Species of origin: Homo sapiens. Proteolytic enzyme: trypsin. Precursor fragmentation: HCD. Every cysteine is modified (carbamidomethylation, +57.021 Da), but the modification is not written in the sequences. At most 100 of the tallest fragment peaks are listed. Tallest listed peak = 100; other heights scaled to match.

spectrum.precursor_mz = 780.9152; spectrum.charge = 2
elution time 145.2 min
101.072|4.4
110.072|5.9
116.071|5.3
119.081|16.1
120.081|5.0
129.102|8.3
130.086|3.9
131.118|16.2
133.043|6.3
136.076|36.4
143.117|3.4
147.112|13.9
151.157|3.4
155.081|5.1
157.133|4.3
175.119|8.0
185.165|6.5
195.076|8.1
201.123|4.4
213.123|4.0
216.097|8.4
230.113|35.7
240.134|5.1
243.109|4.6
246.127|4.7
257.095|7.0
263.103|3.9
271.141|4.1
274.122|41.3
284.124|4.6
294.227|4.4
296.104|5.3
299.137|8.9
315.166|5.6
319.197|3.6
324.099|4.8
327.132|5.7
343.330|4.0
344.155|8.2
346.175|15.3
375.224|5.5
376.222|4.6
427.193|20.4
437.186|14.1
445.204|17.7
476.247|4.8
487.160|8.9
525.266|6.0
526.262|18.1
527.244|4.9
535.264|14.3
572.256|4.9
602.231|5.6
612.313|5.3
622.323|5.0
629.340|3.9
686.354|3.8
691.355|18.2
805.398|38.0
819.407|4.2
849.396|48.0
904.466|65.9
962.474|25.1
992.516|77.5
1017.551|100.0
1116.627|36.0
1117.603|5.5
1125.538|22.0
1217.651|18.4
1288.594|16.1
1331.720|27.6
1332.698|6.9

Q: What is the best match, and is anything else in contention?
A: TQNTVIVNGVAMASR 99%

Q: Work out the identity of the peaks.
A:
| m/z | ion |
|---|---|
| 1017.551 | y10 |
| 904.466 | y9 |
| 274.122 | internal AMA |
| 805.398 | y8 |
| 1116.627 | y11 |
| 230.113 | b2 |
| 1331.720 | y13 |
| 427.193 | b4-H2O |
| 691.355 | y7 |
| 526.262 | b5-H2O |
| 445.204 | b4 |
| 535.264 | y5 |
| 216.097 | internal NT |
| 344.155 | b3 |
| 175.119 | y1 |
| 327.132 | b3-NH3 |
| 315.166 | internal NTV |
| 527.244 | b5-NH3 |
| 243.109 | internal QN |
| 101.072 | Imm-Q |
| 201.123 | internal TV |
| 271.141 | internal VNG |

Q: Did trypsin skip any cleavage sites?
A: Missed cleavages: none.

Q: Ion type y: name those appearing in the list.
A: y1, y5, y7, y8, y9, y10, y11 and y13.